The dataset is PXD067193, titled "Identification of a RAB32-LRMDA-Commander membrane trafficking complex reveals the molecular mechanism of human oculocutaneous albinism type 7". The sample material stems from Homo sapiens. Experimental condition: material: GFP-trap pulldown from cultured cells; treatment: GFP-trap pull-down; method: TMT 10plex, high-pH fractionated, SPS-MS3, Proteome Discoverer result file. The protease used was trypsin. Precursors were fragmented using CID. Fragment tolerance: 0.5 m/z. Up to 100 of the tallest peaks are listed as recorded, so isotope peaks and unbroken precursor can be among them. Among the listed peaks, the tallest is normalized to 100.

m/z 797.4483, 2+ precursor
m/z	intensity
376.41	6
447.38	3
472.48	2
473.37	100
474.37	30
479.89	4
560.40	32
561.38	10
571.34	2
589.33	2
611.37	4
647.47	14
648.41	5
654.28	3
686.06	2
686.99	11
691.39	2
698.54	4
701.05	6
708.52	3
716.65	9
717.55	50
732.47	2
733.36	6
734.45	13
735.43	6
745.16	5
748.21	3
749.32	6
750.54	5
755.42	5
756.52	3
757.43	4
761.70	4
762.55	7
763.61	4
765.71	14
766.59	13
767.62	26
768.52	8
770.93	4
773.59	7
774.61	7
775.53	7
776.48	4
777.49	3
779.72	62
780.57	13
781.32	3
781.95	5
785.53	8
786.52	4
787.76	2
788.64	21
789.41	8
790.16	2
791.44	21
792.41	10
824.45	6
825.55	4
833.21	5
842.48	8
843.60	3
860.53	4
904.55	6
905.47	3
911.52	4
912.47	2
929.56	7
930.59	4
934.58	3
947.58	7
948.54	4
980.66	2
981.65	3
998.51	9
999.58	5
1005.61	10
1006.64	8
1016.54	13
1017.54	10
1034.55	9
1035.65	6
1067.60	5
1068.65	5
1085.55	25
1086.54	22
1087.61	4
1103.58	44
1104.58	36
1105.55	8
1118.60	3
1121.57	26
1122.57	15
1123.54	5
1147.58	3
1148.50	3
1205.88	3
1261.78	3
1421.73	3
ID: TTSVSLTIGSSSPK(+229.16) (firm)
Calculated mass: 1592.8824 Da | Mass error: -0.2 ppm | Intensity explained: 50% | Bonds covered: 9 of 13 | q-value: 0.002 | Protein match: Palladin (PALLD, Q8WX93) | Organism: Homo sapiens
Matched peaks:
376.41,y(1)
473.37,y(2)
560.40,y(3)
647.47,y(4)
734.45,y(5)
791.44,y(6)
904.55,y(7)
1005.61,y(8)
1118.60,y(9)
589.33,b(6)
860.53,b(9)
947.58,b(10)
1034.55,b(11)
1121.57,b(12)
571.34,b(6)-18
785.53,b(8)-18
842.48,b(9)-18
929.56,b(10)-18
1016.54,b(11)-18
1103.58,b(12)-18
788.64,parent-18^2
474.37,y(2) isotope
648.41,y(4) isotope
735.43,y(5) isotope
786.52,b(8)-18 isotope
792.41,y(6) isotope
843.60,b(9)-18 isotope
905.47,y(7) isotope
930.59,b(10)-18 isotope
948.54,b(10) isotope
1017.54,b(11)-18 isotope
1035.65,b(11) isotope
1104.58,b(12)-18 isotope
1122.57,b(12) isotope